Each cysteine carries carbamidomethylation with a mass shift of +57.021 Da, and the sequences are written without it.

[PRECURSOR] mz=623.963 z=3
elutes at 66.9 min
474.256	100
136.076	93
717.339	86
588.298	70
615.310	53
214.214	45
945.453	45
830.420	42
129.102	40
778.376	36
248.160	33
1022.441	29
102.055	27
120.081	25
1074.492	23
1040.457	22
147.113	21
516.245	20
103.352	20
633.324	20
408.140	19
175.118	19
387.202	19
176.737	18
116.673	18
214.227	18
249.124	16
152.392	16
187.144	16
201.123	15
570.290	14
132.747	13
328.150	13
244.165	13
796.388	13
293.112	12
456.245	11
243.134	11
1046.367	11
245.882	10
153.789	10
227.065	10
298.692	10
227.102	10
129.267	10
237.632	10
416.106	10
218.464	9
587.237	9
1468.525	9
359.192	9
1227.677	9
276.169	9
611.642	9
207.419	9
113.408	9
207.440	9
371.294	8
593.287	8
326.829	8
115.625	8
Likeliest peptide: EFKQ[Deamidated]VYEDLENPETK, 98%
Modifications: deamidation on Q4 | Formula: C83H124N18O31 | Cleavages seen: 9 of 14 | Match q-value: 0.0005 | From protein: Hemicentin-2 (Hmcn2, A0A2B4REK5) | Neutral mass: 1868.867 Da
What each peak is: a1 at 102.055, F immonium at 120.081, y1-H2O at 129.102, Y immonium at 136.076, y1 at 147.113, int(PE) at 227.102, y4²⁺ at 237.632, int(LE) at 243.134, y2 at 248.160, a2 at 249.124, int(FK) at 276.169, int(YE) at 293.112, int(PET) at 328.150, y3-H2O at 359.192, b3-H2O at 387.202, int(YED) at 408.140, y4-H2O at 456.245, y4 at 474.256, b4-H2O at 516.245, y5-H2O at 570.290, y5 at 588.298, b5-H2O at 615.310, b5 at 633.324, y6 at 717.339, b6-H2O at 778.376, b6 at 796.388, y7 at 830.420, y8 at 945.453, b8-H2O at 1022.441, b8 at 1040.457, y9 at 1074.492

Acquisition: Sample organism: Stylophora pistillata. The protease here was trypsin. MS/MS acquired on Q Exactive HF.